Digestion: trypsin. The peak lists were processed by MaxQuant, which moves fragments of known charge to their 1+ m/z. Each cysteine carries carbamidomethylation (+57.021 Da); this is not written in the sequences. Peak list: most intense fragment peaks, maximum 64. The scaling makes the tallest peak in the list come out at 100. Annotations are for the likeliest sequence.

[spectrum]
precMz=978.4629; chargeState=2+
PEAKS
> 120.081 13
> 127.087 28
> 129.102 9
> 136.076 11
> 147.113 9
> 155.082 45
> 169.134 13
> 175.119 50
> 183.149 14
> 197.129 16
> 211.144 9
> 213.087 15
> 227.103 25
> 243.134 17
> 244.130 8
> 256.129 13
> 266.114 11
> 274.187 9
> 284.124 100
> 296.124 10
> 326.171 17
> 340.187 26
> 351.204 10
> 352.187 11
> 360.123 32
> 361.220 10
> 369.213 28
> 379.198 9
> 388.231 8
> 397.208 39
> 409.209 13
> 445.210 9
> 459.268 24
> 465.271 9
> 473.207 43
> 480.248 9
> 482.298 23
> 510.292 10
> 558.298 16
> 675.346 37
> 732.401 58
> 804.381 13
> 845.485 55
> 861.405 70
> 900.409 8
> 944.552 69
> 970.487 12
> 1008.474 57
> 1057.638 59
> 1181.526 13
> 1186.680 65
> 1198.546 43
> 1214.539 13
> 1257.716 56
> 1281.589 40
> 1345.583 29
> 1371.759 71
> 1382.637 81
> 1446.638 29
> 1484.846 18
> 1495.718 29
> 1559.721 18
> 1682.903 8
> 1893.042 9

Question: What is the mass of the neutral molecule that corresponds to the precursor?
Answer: It comes to 1954.911 Da, via (m/z − 1.00728) × 2.

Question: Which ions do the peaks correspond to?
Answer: 120.081 = imm. F | 127.087 = a2+ | 155.082 = b2+ | 175.119 = y1+ | 227.103 = int PE | 243.134 = int EL | 256.129 = a3+ | 266.114 = b3-H2O+ | 274.187 = y2+ | 284.124 = b3+ | 340.187 = int PEL | 369.213 = a4+ | 379.198 = b4-H2O+ | 388.231 = y3+ | 397.208 = b4+ | 459.268 = y4+ | 482.298 = a5+ | 510.292 = b5+ | 675.346 = y6+ | 804.381 = y7+ | 861.405 = y8+ | 1008.474 = y9+ | 1181.526 = y10-NH3+ | 1198.546 = y10+ | 1281.589 = b11+ | 1345.583 = y11+ | 1382.637 = y12-CH4SO+ | 1446.638 = y12+ | 1495.718 = y13-CH4SO+ | 1559.721 = y13+

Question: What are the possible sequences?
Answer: GPELLTM(ox)W(kyn)FGESEANVR
Confidence in the match: 90%

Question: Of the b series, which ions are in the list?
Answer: b2, b3, b4, b5 and b11.

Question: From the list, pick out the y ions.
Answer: y1, y2, y3, y4, y6, y7, y8, y9, y10, y11, y12 and y13.

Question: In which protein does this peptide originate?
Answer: vesicle-fusing ATPase (LOC118265900, A0A2H1V392, Spodoptera frugiperda), residues 543 to 559; it is shared, with other genes numbering 1.

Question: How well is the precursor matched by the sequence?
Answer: m/z calculated: 978.4620. Resulting error: +0.9 ppm.